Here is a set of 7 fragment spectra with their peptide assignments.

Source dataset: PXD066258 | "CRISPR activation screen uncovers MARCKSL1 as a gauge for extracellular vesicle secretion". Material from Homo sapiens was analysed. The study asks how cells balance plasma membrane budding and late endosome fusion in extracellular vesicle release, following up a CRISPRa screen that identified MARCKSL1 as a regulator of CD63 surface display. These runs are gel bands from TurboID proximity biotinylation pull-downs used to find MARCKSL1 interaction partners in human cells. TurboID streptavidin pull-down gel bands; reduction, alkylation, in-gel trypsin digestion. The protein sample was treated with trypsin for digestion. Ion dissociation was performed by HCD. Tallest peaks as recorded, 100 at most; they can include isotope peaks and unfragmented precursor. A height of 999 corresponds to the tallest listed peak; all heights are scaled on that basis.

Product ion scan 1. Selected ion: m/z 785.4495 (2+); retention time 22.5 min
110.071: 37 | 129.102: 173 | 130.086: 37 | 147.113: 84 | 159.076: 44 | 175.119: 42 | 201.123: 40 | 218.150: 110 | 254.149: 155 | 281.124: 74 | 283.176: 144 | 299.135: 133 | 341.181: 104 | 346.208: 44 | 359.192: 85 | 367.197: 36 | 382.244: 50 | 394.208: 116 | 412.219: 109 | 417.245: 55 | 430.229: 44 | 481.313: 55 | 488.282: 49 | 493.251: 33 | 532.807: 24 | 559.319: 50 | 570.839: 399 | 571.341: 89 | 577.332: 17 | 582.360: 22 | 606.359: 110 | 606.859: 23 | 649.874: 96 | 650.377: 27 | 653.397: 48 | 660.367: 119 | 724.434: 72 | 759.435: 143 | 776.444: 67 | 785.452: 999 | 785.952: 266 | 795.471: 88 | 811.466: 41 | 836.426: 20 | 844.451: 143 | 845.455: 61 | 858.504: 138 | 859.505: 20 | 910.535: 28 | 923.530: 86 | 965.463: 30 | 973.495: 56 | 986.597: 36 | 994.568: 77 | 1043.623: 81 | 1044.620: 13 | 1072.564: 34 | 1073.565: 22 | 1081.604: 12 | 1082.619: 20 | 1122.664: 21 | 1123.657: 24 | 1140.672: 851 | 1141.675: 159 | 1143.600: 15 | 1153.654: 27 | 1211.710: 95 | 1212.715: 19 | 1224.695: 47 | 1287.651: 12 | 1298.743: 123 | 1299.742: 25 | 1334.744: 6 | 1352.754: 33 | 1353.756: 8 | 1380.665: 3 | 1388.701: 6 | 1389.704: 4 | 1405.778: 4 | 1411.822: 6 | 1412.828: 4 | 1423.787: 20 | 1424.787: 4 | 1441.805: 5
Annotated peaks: 129.102 y1-H2O | 130.086 y1-NH3 | 147.113 y1 | 159.076 b2 | 201.123 y2-NH3 | 218.150 y2 | 254.149 b3-H2O | 283.176 PGK internal | 341.181 b4-H2O | 346.208 y3 | 359.192 b4 | 382.244 PGKV internal | 412.219 b5-H2O | 417.245 y4 | 430.229 b5 | 481.313 PGKVV internal | 488.282 y5 | 532.807 b12-H2O++ | 559.319 y6 | 570.839 y12++ | 571.341 y12++ isotope | 577.332 b13++ | 582.360 PGKVVT internal | 606.359 y13++ | 606.859 y13++ isotope | 649.874 y14++ | 650.377 y14++ isotope | 660.367 y7 | 759.435 y8 | 776.444 precursor-H2O++ | 785.452 precursor++ | 785.952 precursor++ isotope | 811.466 b9 | 858.504 y9 | 859.505 y9 isotope | 910.535 b10 | 986.597 y10 | 1043.623 y11 | 1044.620 y11 isotope | 1082.619 b12 | 1122.664 y12-H2O | 1140.672 y12 | 1141.675 y12 isotope | 1153.654 b13 | 1211.710 y13 | 1212.715 y13 isotope | 1224.695 b14 | 1298.743 y14 | 1299.742 y14 isotope | 1334.744 b15-H2O | 1352.754 b15 | 1353.756 b15 isotope | 1405.778 b16-H2O | 1411.822 y15 | 1412.828 y15 isotope | 1423.787 b16 | 1424.787 b16 isotope
Proposed sequence: GTISAPGKVVTAAAQAK
Match confidence: 99%
Not ruled out: none
Chemical formula: C68H120N20O22 | Calculated mass: 1568.8886 Da | Precursor neutral mass: 1568.884 Da | Order not fixed by the main ion series: G1-T2

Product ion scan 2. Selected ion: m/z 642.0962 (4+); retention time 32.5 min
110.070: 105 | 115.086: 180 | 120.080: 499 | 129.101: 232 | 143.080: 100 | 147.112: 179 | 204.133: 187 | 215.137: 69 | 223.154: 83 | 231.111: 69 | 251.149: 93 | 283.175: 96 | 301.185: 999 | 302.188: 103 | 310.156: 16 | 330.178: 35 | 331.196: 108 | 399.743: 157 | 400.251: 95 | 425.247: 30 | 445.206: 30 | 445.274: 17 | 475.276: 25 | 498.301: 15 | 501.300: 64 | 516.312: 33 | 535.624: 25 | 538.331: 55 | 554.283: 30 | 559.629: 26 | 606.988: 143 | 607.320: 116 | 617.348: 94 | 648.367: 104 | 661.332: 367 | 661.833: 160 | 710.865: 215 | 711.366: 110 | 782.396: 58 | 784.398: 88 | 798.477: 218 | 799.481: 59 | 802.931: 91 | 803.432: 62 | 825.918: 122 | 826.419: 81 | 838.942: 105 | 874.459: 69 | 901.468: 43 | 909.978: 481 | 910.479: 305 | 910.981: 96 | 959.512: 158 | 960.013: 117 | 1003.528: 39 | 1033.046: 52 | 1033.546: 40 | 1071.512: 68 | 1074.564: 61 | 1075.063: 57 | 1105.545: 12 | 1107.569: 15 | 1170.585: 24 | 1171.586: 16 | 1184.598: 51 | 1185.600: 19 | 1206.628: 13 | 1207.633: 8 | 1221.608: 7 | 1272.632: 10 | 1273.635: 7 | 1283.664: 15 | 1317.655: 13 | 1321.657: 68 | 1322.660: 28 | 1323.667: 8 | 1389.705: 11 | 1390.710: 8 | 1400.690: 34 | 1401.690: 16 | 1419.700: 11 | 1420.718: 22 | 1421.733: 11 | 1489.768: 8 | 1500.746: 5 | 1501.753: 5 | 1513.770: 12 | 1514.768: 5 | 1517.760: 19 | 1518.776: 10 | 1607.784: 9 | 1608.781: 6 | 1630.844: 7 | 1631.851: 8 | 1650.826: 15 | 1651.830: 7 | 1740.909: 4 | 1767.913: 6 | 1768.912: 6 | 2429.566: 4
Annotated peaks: 110.070 Imm-H | 115.086 a2 | 120.080 Imm-F | 129.101 y1-H2O | 143.080 b2 | 147.112 y1 | 204.133 y2 | 215.137 TL internal | 223.154 HI-CO internal | 251.149 HI internal | 283.175 y3-H2O | 301.185 y3 | 302.188 y3 isotope | 400.251 y4 | 498.301 b5 | 501.300 y5 | 535.624 b14+++ | 606.988 b16+++ | 607.320 b16+++ isotope | 617.348 b6-H2O | 648.367 y6 | 802.931 b14++ | 803.432 b14++ isotope | 901.468 b16-NH3++ | 909.978 b16++ | 910.479 b16++ isotope | 910.981 b16++ 2nd isotope | 959.512 b17++ | 960.013 b17++ isotope | 1033.046 b18++ | 1033.546 b18++ isotope | 1074.564 b19-H2O++ | 1075.063 b19-H2O++ isotope
Proposed sequence: AAINKHIQTLRDWGVDVFTVPGK
Match confidence: 90%
Not ruled out: none
Chemical formula: C117H185N33O32 | Calculated mass: 2564.3863 Da | Precursor neutral mass: 2564.356 Da | Order not fixed by the main ion series: I3-K5, H6-G14, V15-D16

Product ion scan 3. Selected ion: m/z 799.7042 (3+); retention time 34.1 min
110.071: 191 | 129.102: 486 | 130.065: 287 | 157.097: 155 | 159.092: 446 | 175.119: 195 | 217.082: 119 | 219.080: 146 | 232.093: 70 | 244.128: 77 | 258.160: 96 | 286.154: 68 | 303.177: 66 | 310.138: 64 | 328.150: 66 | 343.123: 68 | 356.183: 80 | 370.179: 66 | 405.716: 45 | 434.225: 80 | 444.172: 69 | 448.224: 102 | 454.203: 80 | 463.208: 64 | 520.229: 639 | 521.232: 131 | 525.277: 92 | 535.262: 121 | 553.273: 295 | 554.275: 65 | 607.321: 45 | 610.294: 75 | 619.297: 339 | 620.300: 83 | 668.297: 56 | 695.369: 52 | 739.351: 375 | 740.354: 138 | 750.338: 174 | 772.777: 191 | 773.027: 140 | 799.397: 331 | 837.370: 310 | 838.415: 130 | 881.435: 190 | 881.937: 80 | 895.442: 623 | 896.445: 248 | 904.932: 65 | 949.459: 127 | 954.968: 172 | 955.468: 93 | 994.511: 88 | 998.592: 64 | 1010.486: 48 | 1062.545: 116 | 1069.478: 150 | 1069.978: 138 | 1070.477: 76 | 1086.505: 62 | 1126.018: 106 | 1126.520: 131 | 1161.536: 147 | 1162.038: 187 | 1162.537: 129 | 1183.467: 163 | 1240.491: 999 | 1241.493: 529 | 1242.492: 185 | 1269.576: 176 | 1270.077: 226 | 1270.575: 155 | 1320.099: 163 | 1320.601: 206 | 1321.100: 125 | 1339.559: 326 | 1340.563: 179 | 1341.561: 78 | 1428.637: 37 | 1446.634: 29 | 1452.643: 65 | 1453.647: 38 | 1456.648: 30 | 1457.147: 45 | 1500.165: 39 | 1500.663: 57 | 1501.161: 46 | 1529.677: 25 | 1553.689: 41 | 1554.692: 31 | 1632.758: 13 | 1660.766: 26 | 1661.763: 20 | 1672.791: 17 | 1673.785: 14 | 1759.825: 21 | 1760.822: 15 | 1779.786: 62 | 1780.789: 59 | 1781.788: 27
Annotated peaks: 175.119 y1 | 219.080 a2 | 286.154 y2-NH3 | 303.177 y2 | 695.369 y11++ | 881.435 y15++ | 881.937 y15++ isotope | 949.459 y7 | 954.968 y16++ | 955.468 y16++ isotope | 1010.486 y17-NH3++ | 1062.545 y8
Proposed sequence: DMNQFGEGEQAKIC(cam)LEIMQR
Match confidence: 90%
Not ruled out: none
Chemical formula: C99H161N29O34S3 | Calculated mass: 2396.0923 Da | Precursor neutral mass: 2396.091 Da | Order not fixed by the main ion series: D1-Q4, G6-E9, Q10-K12, C14-M18

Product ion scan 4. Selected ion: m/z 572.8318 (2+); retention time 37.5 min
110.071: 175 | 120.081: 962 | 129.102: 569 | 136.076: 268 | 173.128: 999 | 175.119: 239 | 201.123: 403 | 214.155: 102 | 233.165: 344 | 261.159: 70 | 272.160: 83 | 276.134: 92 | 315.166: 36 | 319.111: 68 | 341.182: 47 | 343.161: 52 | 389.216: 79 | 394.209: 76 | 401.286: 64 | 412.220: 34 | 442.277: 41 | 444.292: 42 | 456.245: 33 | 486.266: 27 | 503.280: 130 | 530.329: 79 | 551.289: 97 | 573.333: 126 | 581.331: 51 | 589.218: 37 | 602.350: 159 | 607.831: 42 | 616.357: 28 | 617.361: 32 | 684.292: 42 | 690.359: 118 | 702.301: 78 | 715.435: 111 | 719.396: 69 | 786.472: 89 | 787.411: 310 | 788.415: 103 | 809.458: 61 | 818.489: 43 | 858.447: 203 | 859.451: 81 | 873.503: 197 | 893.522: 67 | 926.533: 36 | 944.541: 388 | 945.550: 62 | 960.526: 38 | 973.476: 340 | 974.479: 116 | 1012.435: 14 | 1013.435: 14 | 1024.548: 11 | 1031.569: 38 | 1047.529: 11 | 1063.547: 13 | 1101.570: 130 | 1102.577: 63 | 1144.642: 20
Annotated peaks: 129.102 y1-H2O | 173.128 a2 | 201.123 b2 | 272.160 b3 | 341.182 b4-H2O | 343.161 VNE internal | 412.220 b5-H2O | 456.245 IVNE internal | 503.280 y4 | 602.350 y5 | 715.435 y6 | 786.472 y7 | 873.503 y8 | 926.533 y9-H2O | 944.541 y9 | 945.550 y9 isotope
Proposed sequence: SIASAIVNELK
Match confidence: 99%
Not ruled out: none
Chemical formula: C50H89N13O17 | Calculated mass: 1143.6499 Da | Precursor neutral mass: 1143.649 Da | Order not fixed by the main ion series: S1-I2, N8-K11

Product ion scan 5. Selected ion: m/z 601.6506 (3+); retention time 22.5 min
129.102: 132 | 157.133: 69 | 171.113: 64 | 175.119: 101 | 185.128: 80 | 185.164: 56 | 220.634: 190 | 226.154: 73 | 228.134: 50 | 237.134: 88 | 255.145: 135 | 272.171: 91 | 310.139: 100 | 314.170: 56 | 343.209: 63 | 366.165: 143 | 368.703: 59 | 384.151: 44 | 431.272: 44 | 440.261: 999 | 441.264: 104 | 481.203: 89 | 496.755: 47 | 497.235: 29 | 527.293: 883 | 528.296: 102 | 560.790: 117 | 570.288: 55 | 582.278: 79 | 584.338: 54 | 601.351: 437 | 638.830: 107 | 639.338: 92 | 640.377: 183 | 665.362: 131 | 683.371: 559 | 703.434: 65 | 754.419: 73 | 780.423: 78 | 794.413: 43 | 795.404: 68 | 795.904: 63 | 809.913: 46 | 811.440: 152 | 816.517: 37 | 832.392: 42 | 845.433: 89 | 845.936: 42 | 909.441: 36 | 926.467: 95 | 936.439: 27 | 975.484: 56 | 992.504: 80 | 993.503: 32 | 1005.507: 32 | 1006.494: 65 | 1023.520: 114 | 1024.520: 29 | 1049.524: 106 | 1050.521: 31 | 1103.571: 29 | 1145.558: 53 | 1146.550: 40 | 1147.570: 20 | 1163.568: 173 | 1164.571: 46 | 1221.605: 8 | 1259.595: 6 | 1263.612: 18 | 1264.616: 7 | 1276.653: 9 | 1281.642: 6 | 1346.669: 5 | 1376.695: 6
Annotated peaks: 129.102 y1-H2O | 157.133 a2 | 185.128 b2 | 314.170 b3 | 431.272 y4 | 570.288 b10-NH3++ | 809.913 y14++ | 811.440 b7-NH3 | 845.433 y15++ | 845.936 y15++ isotope | 975.484 y9 | 1103.571 y10 | 1263.612 y11 | 1264.616 y11 isotope | 1376.695 y12
Proposed sequence: IAELLC(cam)KNDVTDGRAK
Match confidence: 90%
Not ruled out: none
Chemical formula: C75H131N23O26S | Calculated mass: 1801.9356 Da | Precursor neutral mass: 1801.930 Da | Order not fixed by the main ion series: N8-D12, G13-K16
Likely also present: LGGPKETPPNGNLSPAPR/3 at m/z 601.32, with 171.113 b2 | 175.119 y1 | 228.134 b3 | 272.171 y2 | 343.209 y3 | 440.261 y4 | 527.293 y5 | 640.377 y6 | 683.371 b7 | 754.419 y7 | 780.423 b8

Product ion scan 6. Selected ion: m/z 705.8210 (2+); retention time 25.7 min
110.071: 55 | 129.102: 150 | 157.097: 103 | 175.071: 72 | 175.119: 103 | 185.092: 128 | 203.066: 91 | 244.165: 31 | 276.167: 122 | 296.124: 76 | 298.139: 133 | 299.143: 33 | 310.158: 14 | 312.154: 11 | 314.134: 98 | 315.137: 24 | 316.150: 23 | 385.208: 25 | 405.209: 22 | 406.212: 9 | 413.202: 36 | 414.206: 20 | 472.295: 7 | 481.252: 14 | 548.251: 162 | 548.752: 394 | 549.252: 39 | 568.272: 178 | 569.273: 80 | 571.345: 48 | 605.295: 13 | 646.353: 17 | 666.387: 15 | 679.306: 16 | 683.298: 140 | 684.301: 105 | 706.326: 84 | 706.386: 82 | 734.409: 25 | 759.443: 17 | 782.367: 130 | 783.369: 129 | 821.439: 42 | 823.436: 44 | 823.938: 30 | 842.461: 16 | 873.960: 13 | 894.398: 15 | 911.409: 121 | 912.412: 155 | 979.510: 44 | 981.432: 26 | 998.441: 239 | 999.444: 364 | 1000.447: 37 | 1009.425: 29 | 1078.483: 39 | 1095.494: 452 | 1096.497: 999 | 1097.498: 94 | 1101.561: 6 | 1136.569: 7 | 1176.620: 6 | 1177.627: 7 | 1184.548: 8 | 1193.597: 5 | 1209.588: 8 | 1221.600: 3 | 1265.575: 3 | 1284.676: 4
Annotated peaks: 157.097 PS-CO internal | 175.071 a2 | 175.119 y1 | 185.092 PS internal | 203.066 b2 | 276.167 y2 | 296.124 PSE-H2O internal | 298.139 b3-H2O | 299.143 b3-H2O isotope | 314.134 PSE internal | 315.137 PSE internal isotope | 316.150 b3 | 385.208 a4 | 405.209 y3 | 406.212 y3 isotope | 413.202 b4 | 414.206 b4 isotope | 548.251 y9++ | 568.272 y4 | 569.273 y4 isotope | 683.298 y5 | 684.301 y5 isotope | 782.367 y6 | 783.369 y6 isotope | 911.409 y7 | 998.441 y8 | 1095.494 y9
Proposed sequence: DSIPSEVDYETR
Match confidence: 99%
Not ruled out: none
Chemical formula: C59H91N15O25 | Calculated mass: 1409.6311 Da | Precursor neutral mass: 1409.627 Da | Order not fixed by the main ion series: D1-S2

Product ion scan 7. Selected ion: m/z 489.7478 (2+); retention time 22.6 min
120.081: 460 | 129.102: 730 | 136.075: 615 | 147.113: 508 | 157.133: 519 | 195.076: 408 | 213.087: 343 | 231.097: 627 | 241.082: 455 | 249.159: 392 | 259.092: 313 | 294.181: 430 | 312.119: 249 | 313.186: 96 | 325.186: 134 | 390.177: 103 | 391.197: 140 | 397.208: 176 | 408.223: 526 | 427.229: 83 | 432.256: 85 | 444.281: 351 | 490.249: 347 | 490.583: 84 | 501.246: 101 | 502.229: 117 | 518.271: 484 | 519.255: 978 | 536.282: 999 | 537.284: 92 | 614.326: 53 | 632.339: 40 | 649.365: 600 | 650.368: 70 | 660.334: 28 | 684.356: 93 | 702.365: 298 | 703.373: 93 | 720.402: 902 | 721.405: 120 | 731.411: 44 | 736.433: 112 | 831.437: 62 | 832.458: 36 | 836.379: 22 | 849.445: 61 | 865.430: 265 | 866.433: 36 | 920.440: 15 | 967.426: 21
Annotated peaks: 120.081 Imm-F | 129.102 y1-H2O | 147.113 y1 | 231.097 a2 | 241.082 b2-H2O | 259.092 b2 | 294.181 y2 | 312.119 b3-H2O | 313.186 AIQ internal | 325.186 y5++ | 390.177 QNF internal | 391.197 y3-NH3 | 408.223 y3 | 427.229 AIQN internal | 518.271 y4-H2O | 519.255 y4-NH3 | 536.282 y4 | 537.284 y4 isotope | 632.339 y5-NH3 | 649.365 y5 | 650.368 y5 isotope | 720.402 y6 | 721.405 y6 isotope | 831.437 y7-H2O | 849.445 y7
Proposed sequence: EEAIQNFK
Match confidence: 99%
Not ruled out: none
Chemical formula: C43H67N11O15 | Calculated mass: 977.4818 Da | Precursor neutral mass: 977.481 Da | Order not fixed by the main ion series: none